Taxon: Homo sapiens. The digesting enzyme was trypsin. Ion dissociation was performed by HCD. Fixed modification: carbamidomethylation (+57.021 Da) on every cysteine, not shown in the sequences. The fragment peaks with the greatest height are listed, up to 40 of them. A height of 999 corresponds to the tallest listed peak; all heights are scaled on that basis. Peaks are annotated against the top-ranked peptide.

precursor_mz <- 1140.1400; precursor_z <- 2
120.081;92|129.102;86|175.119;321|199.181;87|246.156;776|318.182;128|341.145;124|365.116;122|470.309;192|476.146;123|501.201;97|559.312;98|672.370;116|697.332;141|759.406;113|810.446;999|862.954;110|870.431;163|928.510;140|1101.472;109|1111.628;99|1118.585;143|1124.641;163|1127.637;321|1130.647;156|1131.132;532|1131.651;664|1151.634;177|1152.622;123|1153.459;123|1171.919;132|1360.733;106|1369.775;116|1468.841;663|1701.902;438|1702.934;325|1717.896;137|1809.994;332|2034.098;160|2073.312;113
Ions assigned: 175.119 y1+, 246.156 y2+, 672.370 y6+, 759.406 y7+, 1127.637 y11+, 1369.775 y13+, 1468.841 y14+, 470.309 b4+, 810.446 b7+, 1151.634 b10+, 2034.098 y19-H2O+, 199.181 a2+, 1130.647 precursor-H2O++, 1131.132 precursor-NH3++, 341.145 PQD internal
Proposed sequence: LLSRPQDVLEGVVLSPSLEAR as its M+1 isotope
P(correct): 0.90
Other candidates: -
Modifications: none | Share of listed intensity explained: 53% | Observed mass: 2278.265 Da (M+1 peak) | Residues the ladder does not order: L1-R4, P5-D7, L9-E10, G11-L14, P16-E19